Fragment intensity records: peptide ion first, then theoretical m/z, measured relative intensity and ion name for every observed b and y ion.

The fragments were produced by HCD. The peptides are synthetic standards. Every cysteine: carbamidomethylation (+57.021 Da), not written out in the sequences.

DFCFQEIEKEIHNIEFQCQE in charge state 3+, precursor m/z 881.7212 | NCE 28
148.060 / 39 "y1"
263.103 / 12 "b2"
276.119 / 28 "y2"
423.133 / 27 "b3"
436.150 / 51 "y3"
564.208 / 13 "y4"
788.859 / 19 "b12++"
827.303 / 12 "b6"
845.880 / 42 "b13++"
902.422 / 35 "b14++"
966.943 / 100 "b15++"
973.452 / 19 "y15++"
1040.478 / 61 "b16++"
1104.507 / 78 "b17++"
1184.522 / 19 "b18++"

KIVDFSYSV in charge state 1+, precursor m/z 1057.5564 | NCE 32
205.118 / 15 "y2"
341.255 / 47 "b3"
456.282 / 100 "b4"
603.350 / 77 "b5"
690.382 / 46 "b6"
853.445 / 74 "b7"
940.477 / 44 "b8"

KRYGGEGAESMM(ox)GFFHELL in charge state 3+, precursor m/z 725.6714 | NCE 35
132.102 / 100 "y1"
245.186 / 33 "y2"
285.203 / 11 "b2"
346.180 / 18 "b6++"
374.690 / 23 "b7++"
410.209 / 54 "b8++"
474.730 / 49 "b9++"
511.287 / 78 "y4"
518.246 / 67 "b10++"
658.356 / 26 "y5"
691.352 / 52 "b6"
748.374 / 54 "b7"
819.411 / 79 "b8"
862.446 / 45 "y7"
901.393 / 19 "b16++"
948.453 / 82 "b9"
1009.481 / 37 "y8"
1035.485 / 42 "b10"
1166.526 / 26 "b11"

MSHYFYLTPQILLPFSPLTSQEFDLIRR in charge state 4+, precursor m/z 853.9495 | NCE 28
175.119 / 4 "y1"
279.198 / 1 "y4++"
356.139 / 2 "b3"
519.202 / 3 "b4"
522.236 / 1 "b8++"
557.388 / 6 "y4"
570.763 / 1 "b9++"
582.312 / 1 "y9++"
602.656 / 4 "y15+++"
632.836 / 1 "y10++"
634.792 / 7 "b10++"
640.351 / 1 "y16+++"
666.270 / 3 "b5"
689.378 / 1 "y11++"
691.334 / 6 "b11++"
737.904 / 7 "y12++"
747.876 / 2 "b12++"
781.420 / 7 "y13++"
790.778 / 1 "y20+++"
804.418 / 1 "b13++"
819.484 / 1 "y6"
829.334 / 4 "b6"
854.954 / 8 "y14++"
903.481 / 100 "y15++"
942.418 / 6 "b7"
948.526 / 1 "y7"
960.023 / 18 "y16++"
1016.565 / 15 "y17++"
1043.465 / 13 "b8"
1073.107 / 5 "y18++"
1137.136 / 1 "y19++"
1163.617 / 1 "y9"
1185.663 / 2 "y20++"
1268.577 / 5 "b10"
1381.661 / 2 "b11"
1494.745 / 1 "b12"
1607.829 / 1 "b13"

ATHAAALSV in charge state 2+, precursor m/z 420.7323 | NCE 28
118.086 / 62 "y1"
173.092 / 1 "b2"
205.118 / 100 "y2"
226.616 / 1 "b5++"
262.135 / 2 "b6++"
310.151 / 17 "b3"
318.202 / 1 "y3"
318.677 / 1 "b7++"
362.193 / 4 "b8++"
381.188 / 26 "b4"
452.225 / 38 "b5"
523.262 / 81 "b6"
636.346 / 33 "b7"
668.373 / 1 "y7"
723.378 / 12 "b8"

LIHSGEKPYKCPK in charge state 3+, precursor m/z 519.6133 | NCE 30
147.113 / 3 "y1"
227.175 / 10 "b2"
244.166 / 12 "y2"
364.234 / 18 "b3"
383.216 / 2 "b7++"
396.707 / 35 "y6++"
404.196 / 7 "y3"
451.266 / 3 "b4"
460.755 / 14 "y7++"
532.291 / 6 "y4"
553.787 / 11 "y9++"
597.303 / 65 "y10++"
637.330 / 12 "b6"
657.337 / 17 "b11++"
665.832 / 100 "y11++"
695.354 / 8 "y5"
722.374 / 10 "y12++"
765.425 / 6 "b7"
792.407 / 24 "y6"
1106.566 / 4 "y9"
1193.598 / 3 "y10"

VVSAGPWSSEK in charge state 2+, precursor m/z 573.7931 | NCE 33
147.113 / 34 "y1"
199.144 / 39 "b2"
286.176 / 8 "b3"
367.179 / 5 "y6++"
395.690 / 5 "y7++"
450.219 / 12 "y4"
636.299 / 10 "y5"
733.352 / 16 "y6"
790.373 / 37 "y7"
861.410 / 19 "y8"
948.442 / 100 "y9"
1047.510 / 10 "y10"

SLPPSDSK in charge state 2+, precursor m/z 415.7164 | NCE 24
201.123 / 14 "b2"
234.145 / 12 "y2"
315.658 / 100 "y6++"
372.200 / 2 "y7++"
533.257 / 13 "y5"
630.309 / 62 "y6"

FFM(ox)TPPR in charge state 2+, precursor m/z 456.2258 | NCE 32
175.119 / 21 "y1"
272.172 / 12 "y2"
295.144 / 21 "b2"
309.157 / 3 "y5++"
369.224 / 79 "y3"
382.692 / 10 "y6++"
442.180 / 11 "b3"
470.272 / 99 "y4"
617.308 / 100 "y5"
764.376 / 16 "y6"

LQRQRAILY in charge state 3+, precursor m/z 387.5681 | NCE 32
182.081 / 55 "y1"
242.150 / 4 "b2"
295.165 / 3 "y2"
341.709 / 77 "b5++"
377.228 / 81 "b6++"
398.251 / 2 "b3"
433.770 / 100 "b7++"
460.277 / 1 "y7++"
490.312 / 30 "b8++"
524.307 / 6 "y8++"
526.310 / 2 "b4"
753.448 / 3 "b6"
866.532 / 10 "b7"

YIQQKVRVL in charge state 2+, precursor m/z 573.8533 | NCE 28
132.102 / 1 "y1"
231.170 / 4 "y2"
277.155 / 28 "b2"
371.750 / 1 "y6++"
387.271 / 26 "y3"
405.213 / 22 "b3"
435.780 / 44 "y7++"
458.772 / 36 "b7++"
486.340 / 36 "y4"
492.322 / 38 "y8++"
508.306 / 28 "b8++"
533.272 / 7 "b4"
614.435 / 38 "y5"
661.367 / 5 "b5"
742.493 / 63 "y6"
760.435 / 9 "b6"
870.552 / 100 "y7"
916.536 / 2 "b7"
983.636 / 4 "y8"

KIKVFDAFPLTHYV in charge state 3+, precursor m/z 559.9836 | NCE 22
118.086 / 1 "y1"
242.186 / 3 "b2"
281.150 / 4 "y2"
365.200 / 100 "y6++"
370.281 / 1 "b3"
401.745 / 9 "b7++"
418.208 / 3 "y3"
438.734 / 12 "y7++"
469.350 / 2 "b4"
475.279 / 56 "b8++"
519.256 / 5 "y4"
523.805 / 4 "b9++"
580.347 / 1 "b10++"
616.418 / 3 "b5"
630.871 / 1 "b11++"
632.340 / 7 "y5"
699.401 / 5 "b12++"
718.882 / 1 "y12++"
729.393 / 95 "y6"
775.424 / 3 "y13++"
780.932 / 1 "b13++"
802.482 / 17 "b7"
876.461 / 4 "y7"
947.499 / 1 "y8"
949.551 / 27 "b8"

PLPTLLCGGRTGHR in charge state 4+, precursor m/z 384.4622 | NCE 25
175.119 / 8 "y1"
211.144 / 7 "b2"
300.812 / 6 "y8+++"
338.507 / 5 "y9+++"
342.188 / 2 "y6++"
369.199 / 1 "y3"
370.699 / 33 "y7++"
409.245 / 11 "b4"
450.714 / 100 "y8++"
470.247 / 1 "y4"
507.257 / 27 "y9++"
522.329 / 14 "b5"
533.297 / 6 "b10++"
563.799 / 4 "y10++"
614.322 / 3 "y11++"
635.413 / 3 "b6"